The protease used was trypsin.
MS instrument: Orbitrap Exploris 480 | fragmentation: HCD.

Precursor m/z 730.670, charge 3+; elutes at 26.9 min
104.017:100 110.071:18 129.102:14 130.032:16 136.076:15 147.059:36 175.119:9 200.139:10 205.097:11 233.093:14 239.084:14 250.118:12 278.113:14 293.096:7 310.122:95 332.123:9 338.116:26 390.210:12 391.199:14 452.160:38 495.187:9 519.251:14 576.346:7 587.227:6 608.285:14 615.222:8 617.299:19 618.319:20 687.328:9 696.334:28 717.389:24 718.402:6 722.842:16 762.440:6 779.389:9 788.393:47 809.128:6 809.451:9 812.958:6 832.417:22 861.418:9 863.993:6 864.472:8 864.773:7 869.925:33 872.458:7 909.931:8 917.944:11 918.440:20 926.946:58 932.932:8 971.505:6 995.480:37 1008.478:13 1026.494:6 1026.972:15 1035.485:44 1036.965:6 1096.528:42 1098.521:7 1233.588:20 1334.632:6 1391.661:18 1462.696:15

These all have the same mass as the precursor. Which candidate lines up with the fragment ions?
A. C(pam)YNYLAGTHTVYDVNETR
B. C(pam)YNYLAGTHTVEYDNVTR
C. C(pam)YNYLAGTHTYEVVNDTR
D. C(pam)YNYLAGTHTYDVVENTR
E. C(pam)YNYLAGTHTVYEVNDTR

D; C(pam)YNYLAGTHTYDVVENTR. Compare the matched b and y ions: 18 for A, 16 for B, 18 for C, 21 for D and 17 for E.

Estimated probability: 90%
Fragment assignments: y1 at 175.12 | y3 at 390.21 | y4 at 519.25 | y5 at 618.32 | y6 at 717.39 | y7 at 832.42 | y8 at 995.48 | y9 at 1096.53 | y10 at 1233.59 | y10²⁺ at 617.30 | y11 at 1334.63 | y12 at 1391.66 | y12²⁺ at 696.33 | y13 at 1462.70 | y14²⁺ at 788.39 | y15²⁺ at 869.93 | y16²⁺ at 926.95 | y17²⁺ at 1008.48 | b2 at 338.12 | b3 at 452.16 | b4 at 615.22 | y12-H2O²⁺ at 687.33 | y13-H2O²⁺ at 722.84 | y14-H2O²⁺ at 779.39 | y15-NH3²⁺ at 861.42 | y16-H2O²⁺ at 917.94 | y16-NH3²⁺ at 918.44 | a1 at 147.06 | a2 at 310.12 | a4 at 587.23 | YN-CO internal at 250.12 | YN internal at 278.11 | NYL internal at 391.20 | imm H at 110.07 | imm Y at 136.08